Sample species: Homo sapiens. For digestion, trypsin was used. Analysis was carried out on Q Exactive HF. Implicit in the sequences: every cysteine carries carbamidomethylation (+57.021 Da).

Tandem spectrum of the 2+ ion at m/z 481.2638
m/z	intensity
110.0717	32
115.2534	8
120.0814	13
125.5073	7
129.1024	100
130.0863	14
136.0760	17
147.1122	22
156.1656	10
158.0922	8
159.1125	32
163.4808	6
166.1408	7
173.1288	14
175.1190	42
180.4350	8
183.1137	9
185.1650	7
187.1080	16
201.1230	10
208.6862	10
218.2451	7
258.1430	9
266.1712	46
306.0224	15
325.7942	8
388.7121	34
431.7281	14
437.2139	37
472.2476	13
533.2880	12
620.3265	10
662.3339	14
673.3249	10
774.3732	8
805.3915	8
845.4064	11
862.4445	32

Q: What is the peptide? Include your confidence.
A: VSLEKEEK
Match confidence: 98%

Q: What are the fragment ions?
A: 147.1122 [y1], 533.2880 [y4], 662.3339 [y5], 862.4445 [y7], 431.7281 [y7++], 187.1080 [b2], 129.1024 [y1-H2O], 130.0863 [y1-NH3], 258.1430 [y2-H2O], 159.1125 [a2]

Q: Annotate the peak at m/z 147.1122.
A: The peak at m/z 147.1122 is the ion y1, which here means the last residue (K), charge 1+.

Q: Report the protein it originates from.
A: Cell cycle progression protein 1 (CCPG1, Q9ULG6), residues 312 to 319.

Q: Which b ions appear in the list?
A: b2.

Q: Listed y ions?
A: y1, y4, y5 and y7.